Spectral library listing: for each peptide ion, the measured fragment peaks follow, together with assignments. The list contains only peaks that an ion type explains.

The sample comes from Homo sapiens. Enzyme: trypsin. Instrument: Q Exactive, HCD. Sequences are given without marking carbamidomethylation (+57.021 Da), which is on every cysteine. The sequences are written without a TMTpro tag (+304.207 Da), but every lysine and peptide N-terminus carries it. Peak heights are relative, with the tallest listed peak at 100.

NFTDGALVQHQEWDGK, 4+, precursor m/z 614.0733
m/z=101.0714 y=9 id=imm(Q)
m/z=110.0716 y=42 id=imm(H)
m/z=120.0810 y=75 id=imm(F)
m/z=159.0917 y=45 id=imm(W)
m/z=173.0556 y=10 id=int DG
m/z=217.0821 y=8 id=int TD
m/z=244.0927 y=13 id=int DGA
m/z=258.1087 y=7 id=int QE
m/z=266.1248 y=29 id=int QH
m/z=305.2142 y=28 id=tag ion
m/z=365.1928 y=10 id=int VQH
m/z=391.2627 y=8 id=a1+
m/z=419.2574 y=100 id=b1+
m/z=451.3199 y=82 id=y1+
m/z=508.3416 y=63 id=y2+
m/z=538.3298 y=21 id=a2+
m/z=566.3257 y=55 id=b2+
m/z=623.3708 y=33 id=y3+
m/z=782.3996 y=17 id=b4+
m/z=809.4458 y=16 id=y4+
m/z=839.4214 y=34 id=b5+
m/z=882.4648 y=10 id=a6+
m/z=910.4579 y=31 id=b6+
m/z=938.4919 y=10 id=y5+
m/z=1023.5438 y=8 id=b7+
Match confidence: 0.99